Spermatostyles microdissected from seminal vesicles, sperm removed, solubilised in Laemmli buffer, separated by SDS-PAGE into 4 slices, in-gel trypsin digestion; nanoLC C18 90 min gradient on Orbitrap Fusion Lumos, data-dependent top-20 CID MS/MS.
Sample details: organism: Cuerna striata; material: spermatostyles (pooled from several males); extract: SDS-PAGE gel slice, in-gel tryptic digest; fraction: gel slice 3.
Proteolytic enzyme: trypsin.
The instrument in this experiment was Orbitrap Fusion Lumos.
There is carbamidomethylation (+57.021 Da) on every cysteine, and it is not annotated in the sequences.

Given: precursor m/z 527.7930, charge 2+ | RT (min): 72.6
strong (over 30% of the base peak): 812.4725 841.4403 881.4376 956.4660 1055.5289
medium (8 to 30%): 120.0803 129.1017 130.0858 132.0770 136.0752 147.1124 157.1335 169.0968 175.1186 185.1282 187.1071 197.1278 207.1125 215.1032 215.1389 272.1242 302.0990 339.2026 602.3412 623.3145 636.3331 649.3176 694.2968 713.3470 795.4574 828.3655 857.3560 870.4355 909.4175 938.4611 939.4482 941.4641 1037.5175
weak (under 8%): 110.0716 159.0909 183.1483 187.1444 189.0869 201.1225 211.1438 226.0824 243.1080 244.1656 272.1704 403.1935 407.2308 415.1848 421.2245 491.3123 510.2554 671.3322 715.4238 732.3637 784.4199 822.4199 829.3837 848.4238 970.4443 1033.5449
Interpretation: NQPLQLWR
Confidence in the match: 90%
Mods: none | Formula: C48H75N15O12 | Precursor mass error: -0.5 ppm | Precursor neutral mass: 1053.571 Da
Interpreted peaks:
159.0909 → immonium W
175.1186 → y1
226.0824 → b2-NH3
243.1080 → b2
602.3412 → y4
715.4238 → y5
812.4725 → y6